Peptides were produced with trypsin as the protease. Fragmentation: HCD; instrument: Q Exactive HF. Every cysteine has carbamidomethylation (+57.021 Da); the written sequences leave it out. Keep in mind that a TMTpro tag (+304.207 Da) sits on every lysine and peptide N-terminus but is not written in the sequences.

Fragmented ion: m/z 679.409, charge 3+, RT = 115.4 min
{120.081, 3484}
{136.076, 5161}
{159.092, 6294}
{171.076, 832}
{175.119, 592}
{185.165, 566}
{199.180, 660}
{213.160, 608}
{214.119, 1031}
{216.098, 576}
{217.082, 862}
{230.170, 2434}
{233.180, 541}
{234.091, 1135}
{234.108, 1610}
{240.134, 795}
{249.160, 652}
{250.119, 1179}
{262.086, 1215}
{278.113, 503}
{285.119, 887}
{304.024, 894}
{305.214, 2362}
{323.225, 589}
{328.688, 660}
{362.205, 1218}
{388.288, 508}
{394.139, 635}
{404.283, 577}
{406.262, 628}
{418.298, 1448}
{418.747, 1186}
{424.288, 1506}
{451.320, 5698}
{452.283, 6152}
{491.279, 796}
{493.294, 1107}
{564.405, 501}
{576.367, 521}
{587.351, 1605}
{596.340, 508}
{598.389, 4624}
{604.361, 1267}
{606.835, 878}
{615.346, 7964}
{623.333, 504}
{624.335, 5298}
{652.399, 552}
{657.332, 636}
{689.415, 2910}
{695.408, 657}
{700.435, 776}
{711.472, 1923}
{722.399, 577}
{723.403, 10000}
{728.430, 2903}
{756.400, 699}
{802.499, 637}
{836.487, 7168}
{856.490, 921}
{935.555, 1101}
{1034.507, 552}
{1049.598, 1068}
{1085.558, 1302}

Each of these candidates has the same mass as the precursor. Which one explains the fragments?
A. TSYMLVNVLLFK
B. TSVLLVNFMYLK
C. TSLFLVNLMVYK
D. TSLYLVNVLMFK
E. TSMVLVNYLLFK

TSMVLVNYLLFK, choice E. The b and y ion matches total 5 for A, 4 for B, 3 for C, 4 for D and 10 for E.

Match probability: 0.99
Marked peaks:
mz,ion
120.08,Imm-F
136.08,Imm-Y
185.17,internal-VL-CO
213.16,internal-VL
214.12,internal-VN
250.12,internal-NY-CO
278.11,internal-NY
305.21,cleaved tag
406.26,b1
451.32,y1
493.29,b2
596.34,a3
598.39,y2
624.34,b3
695.41,a4
711.47,y3
723.40,b4
836.49,b5
935.56,b6
1049.60,b7